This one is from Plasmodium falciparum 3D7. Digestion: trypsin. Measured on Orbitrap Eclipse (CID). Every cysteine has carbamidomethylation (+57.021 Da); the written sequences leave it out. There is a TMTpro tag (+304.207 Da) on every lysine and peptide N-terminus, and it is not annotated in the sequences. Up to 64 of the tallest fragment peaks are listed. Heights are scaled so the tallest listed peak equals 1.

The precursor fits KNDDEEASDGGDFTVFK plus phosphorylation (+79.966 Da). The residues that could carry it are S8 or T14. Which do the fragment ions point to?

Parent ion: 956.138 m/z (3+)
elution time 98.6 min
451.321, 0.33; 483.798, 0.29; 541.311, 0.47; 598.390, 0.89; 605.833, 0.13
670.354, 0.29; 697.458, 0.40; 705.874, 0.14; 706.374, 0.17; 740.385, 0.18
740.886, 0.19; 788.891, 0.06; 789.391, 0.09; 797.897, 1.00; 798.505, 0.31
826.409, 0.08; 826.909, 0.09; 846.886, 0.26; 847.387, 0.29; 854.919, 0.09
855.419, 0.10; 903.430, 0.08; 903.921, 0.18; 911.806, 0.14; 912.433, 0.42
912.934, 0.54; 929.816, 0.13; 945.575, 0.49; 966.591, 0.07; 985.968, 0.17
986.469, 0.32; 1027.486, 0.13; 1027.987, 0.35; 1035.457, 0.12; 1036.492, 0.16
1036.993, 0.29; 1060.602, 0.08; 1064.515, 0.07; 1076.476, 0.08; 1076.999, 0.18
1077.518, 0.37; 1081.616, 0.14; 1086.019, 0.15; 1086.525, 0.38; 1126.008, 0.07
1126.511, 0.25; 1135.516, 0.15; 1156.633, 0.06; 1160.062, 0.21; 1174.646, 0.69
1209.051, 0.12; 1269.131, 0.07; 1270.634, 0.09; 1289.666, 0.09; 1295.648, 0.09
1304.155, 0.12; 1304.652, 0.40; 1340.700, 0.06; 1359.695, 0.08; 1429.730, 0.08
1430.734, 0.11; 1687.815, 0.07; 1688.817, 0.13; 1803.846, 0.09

Localized to S8: KNDDEEAS(ph)DGGDFTVFK. S8, not T14, is consistent with y4 at 798.505, y5 at 945.575 and y8 at 1174.646.

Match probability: 0.99
Peak identities:
m/z 451.321: y1
m/z 598.390: y2
m/z 697.458: y3
m/z 798.505: y4
m/z 945.575: y5
m/z 1060.602: y6
m/z 1174.646: y8
m/z 1289.666: y9
m/z 966.591: b3
m/z 483.798: b3++
m/z 1081.616: b4
m/z 541.311: b4++
m/z 605.833: b5++
m/z 670.354: b6++
m/z 705.874: b7++
m/z 846.886: b9++
m/z 1156.633: y8-H2O
m/z 1429.730: y11-H3PO4
m/z 1687.815: y13-H3PO4
m/z 740.385: b8-H3PO4++
m/z 797.897: b9-H3PO4++
m/z 826.409: b10-H3PO4++
m/z 854.919: b11-H3PO4++
m/z 912.433: b12-H3PO4++
m/z 985.968: b13-H3PO4++
m/z 1036.492: b14-H3PO4++
m/z 1076.476: b14-H2O++
m/z 1086.019: b15-H3PO4++
m/z 1126.008: b15-H2O++
m/z 706.374: b7++ isotope
m/z 740.886: b8-H3PO4++ isotope
m/z 826.909: b10-H3PO4++ isotope
m/z 847.387: b9++ isotope
m/z 855.419: b11-H3PO4++ isotope
m/z 912.934: b12-H3PO4++ isotope
m/z 986.469: b13-H3PO4++ isotope
m/z 1036.993: b14-H3PO4++ isotope
m/z 1086.525: b15-H3PO4++ isotope
m/z 1430.734: y11-H3PO4 isotope
m/z 1688.817: y13-H3PO4 isotope